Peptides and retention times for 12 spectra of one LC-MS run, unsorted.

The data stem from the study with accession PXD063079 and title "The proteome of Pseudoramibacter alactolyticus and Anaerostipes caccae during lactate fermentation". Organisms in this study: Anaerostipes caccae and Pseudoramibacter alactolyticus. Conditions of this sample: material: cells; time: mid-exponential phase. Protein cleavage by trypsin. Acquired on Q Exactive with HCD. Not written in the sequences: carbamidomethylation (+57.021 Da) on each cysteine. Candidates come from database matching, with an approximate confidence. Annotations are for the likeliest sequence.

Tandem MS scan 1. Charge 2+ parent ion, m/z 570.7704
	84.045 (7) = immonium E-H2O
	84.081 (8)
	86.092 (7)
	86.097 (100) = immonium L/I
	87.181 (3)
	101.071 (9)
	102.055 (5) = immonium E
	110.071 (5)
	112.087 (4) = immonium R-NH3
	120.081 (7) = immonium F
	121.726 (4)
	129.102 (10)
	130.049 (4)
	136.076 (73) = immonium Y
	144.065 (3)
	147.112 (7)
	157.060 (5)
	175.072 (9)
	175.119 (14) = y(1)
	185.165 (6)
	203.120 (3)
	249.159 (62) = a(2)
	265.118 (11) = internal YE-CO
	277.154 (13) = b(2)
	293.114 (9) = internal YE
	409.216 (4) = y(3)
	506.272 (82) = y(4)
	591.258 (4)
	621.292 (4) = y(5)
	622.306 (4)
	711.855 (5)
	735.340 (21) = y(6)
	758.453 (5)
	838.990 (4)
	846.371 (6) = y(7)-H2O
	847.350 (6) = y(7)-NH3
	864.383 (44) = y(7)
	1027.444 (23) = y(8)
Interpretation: IYENDPFSR - 99%
Elution time: 25.3 minutes

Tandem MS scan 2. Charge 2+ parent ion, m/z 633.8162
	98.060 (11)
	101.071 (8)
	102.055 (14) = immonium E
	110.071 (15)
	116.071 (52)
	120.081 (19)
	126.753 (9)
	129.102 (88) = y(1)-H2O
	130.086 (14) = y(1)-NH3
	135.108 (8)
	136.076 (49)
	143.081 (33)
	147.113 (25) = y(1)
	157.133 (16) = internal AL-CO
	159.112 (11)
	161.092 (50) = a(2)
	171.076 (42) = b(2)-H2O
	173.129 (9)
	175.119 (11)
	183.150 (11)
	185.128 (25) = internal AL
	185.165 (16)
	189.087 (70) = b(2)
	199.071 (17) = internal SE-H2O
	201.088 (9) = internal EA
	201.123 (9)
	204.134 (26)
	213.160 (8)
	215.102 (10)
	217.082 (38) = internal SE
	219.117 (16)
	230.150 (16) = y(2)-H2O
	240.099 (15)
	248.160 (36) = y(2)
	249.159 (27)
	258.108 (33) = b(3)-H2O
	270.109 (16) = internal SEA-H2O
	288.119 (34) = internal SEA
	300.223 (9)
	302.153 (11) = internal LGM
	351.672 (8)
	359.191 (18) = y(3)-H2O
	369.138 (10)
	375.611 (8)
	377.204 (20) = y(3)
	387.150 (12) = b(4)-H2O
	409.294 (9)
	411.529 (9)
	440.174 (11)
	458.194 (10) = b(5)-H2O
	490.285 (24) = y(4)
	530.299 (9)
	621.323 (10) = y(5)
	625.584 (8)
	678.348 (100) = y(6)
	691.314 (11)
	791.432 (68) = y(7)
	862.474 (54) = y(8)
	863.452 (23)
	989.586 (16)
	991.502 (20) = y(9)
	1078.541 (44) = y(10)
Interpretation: STSEALGMIETK - 99%
Elution time: 28.3 minutes

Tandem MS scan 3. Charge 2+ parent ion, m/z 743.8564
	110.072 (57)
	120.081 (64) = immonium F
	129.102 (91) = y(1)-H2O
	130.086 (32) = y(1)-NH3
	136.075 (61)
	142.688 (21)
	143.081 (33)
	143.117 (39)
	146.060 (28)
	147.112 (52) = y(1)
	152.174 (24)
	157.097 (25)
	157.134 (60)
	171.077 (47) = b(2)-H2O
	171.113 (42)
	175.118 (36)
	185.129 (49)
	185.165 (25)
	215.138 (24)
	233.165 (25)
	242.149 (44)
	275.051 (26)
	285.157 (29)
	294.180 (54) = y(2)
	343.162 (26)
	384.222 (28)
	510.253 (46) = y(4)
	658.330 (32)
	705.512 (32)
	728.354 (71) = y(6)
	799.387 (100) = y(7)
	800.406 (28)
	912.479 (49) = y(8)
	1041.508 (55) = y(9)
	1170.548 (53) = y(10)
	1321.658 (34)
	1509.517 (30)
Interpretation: STQEELAAFTDFK - 99%
Elution time: 43.3 minutes

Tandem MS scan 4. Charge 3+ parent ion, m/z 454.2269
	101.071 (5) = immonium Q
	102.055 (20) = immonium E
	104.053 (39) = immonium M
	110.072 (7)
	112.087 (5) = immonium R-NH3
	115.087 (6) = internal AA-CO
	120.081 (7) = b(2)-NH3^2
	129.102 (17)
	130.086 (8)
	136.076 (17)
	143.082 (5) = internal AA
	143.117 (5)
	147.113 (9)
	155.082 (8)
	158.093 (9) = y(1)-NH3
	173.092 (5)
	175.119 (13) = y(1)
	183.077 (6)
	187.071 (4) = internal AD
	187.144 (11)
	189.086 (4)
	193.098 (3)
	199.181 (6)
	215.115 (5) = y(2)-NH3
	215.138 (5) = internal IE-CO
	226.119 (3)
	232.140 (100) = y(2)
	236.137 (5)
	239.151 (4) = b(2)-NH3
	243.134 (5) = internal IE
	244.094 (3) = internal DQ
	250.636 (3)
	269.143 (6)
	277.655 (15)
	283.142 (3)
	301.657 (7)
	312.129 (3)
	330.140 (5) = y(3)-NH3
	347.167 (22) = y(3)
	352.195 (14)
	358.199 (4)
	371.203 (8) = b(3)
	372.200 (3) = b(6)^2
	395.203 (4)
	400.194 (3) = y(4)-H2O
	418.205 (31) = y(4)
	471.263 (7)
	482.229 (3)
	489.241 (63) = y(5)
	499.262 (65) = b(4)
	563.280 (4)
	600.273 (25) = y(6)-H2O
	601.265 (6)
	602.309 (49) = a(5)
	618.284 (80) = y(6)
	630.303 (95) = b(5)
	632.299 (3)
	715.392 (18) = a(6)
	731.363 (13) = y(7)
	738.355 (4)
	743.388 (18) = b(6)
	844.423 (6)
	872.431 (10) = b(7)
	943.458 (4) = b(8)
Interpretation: VRDQMIEAADGR - 99%
Elution time: 17.6 minutes

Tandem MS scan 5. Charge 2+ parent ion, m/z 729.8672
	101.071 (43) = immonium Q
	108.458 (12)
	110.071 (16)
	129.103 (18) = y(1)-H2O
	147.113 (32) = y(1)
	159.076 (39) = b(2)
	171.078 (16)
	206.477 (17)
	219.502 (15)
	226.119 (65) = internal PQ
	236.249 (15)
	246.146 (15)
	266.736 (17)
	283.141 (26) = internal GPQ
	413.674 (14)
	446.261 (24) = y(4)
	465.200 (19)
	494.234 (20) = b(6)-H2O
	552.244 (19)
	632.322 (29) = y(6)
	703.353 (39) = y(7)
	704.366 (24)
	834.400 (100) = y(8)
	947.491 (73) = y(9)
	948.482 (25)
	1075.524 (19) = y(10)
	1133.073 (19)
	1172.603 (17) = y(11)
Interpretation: TGAGPQIMAADEAVK - 99%
Elution time: 26.2 minutes

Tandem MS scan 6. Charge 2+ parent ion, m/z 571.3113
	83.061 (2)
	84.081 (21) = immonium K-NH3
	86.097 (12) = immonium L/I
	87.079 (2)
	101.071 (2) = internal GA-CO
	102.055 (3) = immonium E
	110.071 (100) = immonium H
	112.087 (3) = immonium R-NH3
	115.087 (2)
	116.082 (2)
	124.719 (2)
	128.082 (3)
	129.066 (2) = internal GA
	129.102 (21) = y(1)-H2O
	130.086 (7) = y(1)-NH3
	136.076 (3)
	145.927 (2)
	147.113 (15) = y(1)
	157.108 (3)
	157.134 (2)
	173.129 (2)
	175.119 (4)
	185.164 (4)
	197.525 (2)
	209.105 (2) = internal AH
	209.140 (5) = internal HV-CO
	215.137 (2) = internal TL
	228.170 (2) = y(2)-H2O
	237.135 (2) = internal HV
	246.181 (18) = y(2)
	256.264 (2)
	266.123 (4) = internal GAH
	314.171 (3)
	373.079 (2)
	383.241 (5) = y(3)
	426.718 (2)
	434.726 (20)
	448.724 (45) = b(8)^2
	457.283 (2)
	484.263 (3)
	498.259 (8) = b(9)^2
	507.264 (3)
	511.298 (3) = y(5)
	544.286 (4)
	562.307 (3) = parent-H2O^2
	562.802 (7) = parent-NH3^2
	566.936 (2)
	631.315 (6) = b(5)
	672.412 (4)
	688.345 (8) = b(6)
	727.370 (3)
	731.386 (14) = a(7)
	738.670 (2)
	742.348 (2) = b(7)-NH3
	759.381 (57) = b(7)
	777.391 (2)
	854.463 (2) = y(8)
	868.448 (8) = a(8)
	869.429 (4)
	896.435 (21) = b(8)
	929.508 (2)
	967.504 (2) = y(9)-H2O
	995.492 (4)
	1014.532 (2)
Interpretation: RMTLEGAHVK - 99%
Elution time: 16.5 minutes

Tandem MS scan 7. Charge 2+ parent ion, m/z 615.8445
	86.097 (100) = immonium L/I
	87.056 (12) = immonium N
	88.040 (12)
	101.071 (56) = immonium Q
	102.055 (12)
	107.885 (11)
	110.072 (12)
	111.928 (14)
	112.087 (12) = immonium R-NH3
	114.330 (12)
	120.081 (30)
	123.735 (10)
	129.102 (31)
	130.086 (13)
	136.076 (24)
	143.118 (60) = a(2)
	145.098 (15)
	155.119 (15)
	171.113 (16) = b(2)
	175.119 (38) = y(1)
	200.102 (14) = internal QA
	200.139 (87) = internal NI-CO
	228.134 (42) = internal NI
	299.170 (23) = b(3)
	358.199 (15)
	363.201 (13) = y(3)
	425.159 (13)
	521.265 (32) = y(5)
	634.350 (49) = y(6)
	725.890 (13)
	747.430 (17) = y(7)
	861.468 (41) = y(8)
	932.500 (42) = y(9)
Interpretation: GIQANILSASTR - 99%
Elution time: 29.0 minutes

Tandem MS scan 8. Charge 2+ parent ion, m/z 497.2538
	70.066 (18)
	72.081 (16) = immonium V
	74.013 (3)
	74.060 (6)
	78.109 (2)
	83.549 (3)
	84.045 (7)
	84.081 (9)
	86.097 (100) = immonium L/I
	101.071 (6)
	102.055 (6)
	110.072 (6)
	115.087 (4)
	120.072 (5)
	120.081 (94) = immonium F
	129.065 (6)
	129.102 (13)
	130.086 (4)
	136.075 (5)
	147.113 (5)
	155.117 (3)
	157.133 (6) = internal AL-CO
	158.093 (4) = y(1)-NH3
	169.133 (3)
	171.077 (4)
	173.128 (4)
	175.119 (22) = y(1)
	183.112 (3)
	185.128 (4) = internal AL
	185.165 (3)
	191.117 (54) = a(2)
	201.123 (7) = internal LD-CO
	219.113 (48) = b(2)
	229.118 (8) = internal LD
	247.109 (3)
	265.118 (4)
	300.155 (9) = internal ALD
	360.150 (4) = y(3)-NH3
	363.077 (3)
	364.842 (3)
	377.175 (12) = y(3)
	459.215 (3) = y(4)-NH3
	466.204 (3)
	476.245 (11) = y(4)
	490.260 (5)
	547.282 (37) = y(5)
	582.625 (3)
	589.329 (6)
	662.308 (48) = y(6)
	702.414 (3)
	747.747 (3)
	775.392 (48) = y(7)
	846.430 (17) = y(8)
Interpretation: FALDAVSDR - 99%
Elution time: 27.3 minutes

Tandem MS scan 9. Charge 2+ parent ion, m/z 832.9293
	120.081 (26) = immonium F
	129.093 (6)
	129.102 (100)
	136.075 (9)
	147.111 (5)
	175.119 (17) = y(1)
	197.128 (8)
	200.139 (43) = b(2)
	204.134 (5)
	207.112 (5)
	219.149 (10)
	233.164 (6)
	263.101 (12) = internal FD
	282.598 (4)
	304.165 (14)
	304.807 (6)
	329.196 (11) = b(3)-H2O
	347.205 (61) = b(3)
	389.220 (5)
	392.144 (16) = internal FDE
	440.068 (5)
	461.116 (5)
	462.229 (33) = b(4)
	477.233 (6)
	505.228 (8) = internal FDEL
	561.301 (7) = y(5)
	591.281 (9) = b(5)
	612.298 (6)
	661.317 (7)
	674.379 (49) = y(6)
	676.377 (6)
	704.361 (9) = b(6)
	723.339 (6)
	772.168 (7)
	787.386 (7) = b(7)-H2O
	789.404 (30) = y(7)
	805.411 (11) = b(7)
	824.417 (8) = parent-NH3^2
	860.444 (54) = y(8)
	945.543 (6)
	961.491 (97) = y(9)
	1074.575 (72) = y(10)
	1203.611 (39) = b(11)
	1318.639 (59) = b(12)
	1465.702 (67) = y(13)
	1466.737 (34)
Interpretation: AKFDELTADLVDATR - 99%
Elution time: 43.8 minutes

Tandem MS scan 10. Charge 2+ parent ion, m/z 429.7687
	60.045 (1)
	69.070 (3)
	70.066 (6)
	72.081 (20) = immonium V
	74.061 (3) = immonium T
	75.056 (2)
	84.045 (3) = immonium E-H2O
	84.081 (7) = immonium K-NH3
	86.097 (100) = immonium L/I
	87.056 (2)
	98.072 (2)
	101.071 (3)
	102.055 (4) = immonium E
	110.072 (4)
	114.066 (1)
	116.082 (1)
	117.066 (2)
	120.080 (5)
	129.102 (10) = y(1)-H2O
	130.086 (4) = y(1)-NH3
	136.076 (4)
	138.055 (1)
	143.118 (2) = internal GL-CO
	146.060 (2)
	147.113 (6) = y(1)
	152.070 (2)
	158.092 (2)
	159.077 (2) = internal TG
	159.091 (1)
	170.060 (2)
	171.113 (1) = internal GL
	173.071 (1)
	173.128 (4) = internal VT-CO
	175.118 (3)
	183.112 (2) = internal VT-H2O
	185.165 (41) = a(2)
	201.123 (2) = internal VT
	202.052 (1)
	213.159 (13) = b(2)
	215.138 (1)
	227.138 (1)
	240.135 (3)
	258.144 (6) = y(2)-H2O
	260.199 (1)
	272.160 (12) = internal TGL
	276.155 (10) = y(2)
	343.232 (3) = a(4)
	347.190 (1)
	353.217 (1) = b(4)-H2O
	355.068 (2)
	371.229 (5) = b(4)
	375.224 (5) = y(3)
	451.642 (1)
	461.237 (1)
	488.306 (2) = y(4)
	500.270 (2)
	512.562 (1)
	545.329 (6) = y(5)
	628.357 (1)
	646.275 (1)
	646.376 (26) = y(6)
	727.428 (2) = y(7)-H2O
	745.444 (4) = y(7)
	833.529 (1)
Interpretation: IVTGLVEK - 99%
Elution time: 19.9 minutes

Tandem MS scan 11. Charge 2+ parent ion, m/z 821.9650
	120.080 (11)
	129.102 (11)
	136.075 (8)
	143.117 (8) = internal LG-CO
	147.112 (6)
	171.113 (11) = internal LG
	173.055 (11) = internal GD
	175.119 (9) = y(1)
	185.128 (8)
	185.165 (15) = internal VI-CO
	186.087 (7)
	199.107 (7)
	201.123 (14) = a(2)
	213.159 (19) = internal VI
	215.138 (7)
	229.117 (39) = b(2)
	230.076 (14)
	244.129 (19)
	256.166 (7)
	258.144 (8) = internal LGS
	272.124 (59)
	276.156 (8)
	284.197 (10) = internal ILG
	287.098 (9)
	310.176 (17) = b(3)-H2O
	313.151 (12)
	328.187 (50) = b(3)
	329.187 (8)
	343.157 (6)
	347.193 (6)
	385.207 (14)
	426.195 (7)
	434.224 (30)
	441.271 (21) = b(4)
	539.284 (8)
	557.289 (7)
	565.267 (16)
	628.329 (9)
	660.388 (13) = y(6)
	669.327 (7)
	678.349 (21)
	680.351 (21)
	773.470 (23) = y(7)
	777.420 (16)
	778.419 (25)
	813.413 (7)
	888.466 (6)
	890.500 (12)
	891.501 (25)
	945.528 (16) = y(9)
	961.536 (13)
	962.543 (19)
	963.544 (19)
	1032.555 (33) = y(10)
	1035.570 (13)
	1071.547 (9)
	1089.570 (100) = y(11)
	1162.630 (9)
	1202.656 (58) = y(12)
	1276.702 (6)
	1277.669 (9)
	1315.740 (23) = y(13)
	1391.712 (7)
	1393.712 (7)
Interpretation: EVVILGSGDIGLIMAR - 99%
Elution time: 55.8 minutes

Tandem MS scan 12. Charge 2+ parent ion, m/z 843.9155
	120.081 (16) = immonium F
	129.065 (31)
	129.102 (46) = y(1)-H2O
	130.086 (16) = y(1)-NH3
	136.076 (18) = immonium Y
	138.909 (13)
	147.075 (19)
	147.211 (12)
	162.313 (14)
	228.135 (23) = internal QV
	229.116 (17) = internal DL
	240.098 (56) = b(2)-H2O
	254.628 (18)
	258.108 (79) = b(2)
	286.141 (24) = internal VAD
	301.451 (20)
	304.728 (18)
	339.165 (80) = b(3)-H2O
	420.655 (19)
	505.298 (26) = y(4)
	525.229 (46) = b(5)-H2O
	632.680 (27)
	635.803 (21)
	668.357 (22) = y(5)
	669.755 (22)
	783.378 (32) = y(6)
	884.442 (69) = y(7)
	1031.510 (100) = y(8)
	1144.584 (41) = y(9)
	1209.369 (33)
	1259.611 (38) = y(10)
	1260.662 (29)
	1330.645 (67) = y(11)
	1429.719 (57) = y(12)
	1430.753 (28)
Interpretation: EQVADLFTDYTKEK - 99%
Elution time: 38.5 minutes